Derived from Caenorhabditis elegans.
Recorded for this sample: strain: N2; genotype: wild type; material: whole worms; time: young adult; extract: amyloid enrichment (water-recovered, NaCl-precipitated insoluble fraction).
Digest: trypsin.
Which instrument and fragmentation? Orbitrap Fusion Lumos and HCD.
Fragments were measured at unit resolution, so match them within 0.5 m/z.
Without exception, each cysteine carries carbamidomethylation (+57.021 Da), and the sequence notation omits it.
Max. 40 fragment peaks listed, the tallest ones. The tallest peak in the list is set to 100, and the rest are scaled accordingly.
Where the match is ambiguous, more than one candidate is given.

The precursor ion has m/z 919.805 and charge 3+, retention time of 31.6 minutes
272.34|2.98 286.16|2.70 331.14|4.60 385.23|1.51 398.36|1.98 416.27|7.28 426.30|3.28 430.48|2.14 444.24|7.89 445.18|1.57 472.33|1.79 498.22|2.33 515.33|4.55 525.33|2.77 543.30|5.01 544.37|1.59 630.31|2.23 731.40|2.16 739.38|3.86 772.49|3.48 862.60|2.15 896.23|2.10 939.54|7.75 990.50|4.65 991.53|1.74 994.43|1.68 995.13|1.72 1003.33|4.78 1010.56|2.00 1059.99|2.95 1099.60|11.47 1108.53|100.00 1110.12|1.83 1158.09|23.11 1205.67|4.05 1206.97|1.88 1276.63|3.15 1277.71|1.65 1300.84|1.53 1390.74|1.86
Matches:
* ASDGIVPLQSGTNKLASQAGMTGIGMPR	90%
PTMs: none
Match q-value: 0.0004
Observed mass: 2756.393 Da
Assignments: {"y6": 630.31, "y7": 731.40, "y8": 862.60, "y10": 990.50, "y13": 1276.63, "y22+++": 739.38, "y23++": 1158.09, "y27+++": 896.23, "b4": 331.14, "b5": 444.24, "b6": 543.30, "b5-H2O": 426.30, "b6-H2O": 525.33, "a5": 416.27, "a6": 515.33, "y22++ or b12-H2O": 1108.53, "b5 M+1": 445.18, "b6 M+1": 544.37, "y10 M+1": 991.53, "y13 M+1": 1277.71}